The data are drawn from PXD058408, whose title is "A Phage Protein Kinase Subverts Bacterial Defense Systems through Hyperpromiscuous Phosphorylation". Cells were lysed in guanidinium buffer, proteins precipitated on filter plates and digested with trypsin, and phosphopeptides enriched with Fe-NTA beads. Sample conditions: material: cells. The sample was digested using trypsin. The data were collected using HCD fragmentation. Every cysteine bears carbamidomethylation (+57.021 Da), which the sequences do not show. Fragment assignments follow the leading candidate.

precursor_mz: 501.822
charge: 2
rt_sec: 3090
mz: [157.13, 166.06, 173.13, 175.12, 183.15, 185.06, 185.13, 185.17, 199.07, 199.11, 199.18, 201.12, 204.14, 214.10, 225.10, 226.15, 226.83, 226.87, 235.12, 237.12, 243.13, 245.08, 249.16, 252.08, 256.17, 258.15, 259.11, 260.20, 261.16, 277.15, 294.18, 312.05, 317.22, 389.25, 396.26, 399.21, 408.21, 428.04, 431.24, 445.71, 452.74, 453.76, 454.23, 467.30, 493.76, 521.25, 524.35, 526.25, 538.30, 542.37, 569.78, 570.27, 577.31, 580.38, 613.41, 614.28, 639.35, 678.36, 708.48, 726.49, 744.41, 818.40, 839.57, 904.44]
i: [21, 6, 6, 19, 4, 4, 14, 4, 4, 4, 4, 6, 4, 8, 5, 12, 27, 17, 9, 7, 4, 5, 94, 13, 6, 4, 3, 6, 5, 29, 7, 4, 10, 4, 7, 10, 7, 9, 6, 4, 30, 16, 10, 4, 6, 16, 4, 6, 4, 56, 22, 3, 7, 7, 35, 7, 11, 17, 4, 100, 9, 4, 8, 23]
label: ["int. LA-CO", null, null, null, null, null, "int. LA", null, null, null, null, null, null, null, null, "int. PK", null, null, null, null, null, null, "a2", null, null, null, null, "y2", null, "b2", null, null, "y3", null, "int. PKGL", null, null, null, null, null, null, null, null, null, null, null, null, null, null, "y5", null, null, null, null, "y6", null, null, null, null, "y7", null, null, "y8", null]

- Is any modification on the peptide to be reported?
  No.

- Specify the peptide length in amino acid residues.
  9 residues in total.

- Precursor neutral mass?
  First m/z − 1.00728, then × 2: 1001.629 Da.

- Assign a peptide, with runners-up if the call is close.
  {"YILAPKGLK": "99%"}

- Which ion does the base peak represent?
  m/z 726.49 corresponds to y7, i.e. the last 7 residues (LAPKGLK), charge 1+.

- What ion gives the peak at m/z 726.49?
  m/z 726.49 is labelled y7, which refers to the last 7 residues (LAPKGLK), charge 1+.